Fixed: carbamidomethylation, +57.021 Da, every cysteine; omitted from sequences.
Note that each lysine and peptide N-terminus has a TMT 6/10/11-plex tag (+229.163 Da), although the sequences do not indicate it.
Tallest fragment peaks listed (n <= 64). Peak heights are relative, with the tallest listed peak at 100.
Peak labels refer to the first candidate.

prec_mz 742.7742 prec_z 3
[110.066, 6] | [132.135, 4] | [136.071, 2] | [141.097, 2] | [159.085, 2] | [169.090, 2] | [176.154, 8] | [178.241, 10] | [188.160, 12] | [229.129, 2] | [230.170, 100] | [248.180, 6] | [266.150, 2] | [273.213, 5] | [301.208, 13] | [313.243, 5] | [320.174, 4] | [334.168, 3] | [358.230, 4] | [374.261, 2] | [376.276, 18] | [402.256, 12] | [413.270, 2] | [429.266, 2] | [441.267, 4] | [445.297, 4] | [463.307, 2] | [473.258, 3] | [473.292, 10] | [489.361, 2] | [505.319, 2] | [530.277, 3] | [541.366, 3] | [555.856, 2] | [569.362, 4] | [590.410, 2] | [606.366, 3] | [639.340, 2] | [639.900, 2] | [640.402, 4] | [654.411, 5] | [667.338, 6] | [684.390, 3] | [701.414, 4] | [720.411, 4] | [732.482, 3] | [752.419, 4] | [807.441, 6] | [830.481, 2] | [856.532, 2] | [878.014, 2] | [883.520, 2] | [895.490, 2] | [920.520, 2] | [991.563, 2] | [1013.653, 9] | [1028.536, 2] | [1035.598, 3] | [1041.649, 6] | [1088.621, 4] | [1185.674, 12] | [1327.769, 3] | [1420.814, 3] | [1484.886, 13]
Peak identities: 376.276 (y1) | 505.319 (y2) | 606.366 (y3) | 720.411 (y4) | 807.441 (y5) | 920.520 (y6) | 991.563 (y7) | 1088.621 (y8) | 1185.674 (y9) | 301.208 (b1) | 402.256 (b2) | 473.292 (b3) | 684.390 (b5) | 1041.649 (b6) | 273.213 (a1) | 374.261 (a2) | 445.297 (a3) | 1013.653 (a6) | 266.150 (PPA internal) | 569.362 (PNK internal) | 640.402 (APNK internal) | 230.170 (intact tag)
Best match: ATAPNKPPALSNTEK [near certain, 99%]
Error: +0.9 ppm; Intensity explained: 59%; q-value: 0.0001; Protein match: Low-density lipoprotein receptor-related protein 11 (LRP11, Q86VZ4); Observed mass: 2225.301 Da

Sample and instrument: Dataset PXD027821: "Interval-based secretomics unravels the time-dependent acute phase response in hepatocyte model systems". Organism: Homo sapiens. Sample conditions: material: secretome (cell culture supernatant). The digesting enzyme was trypsin. The instrument in this experiment was Q Exactive.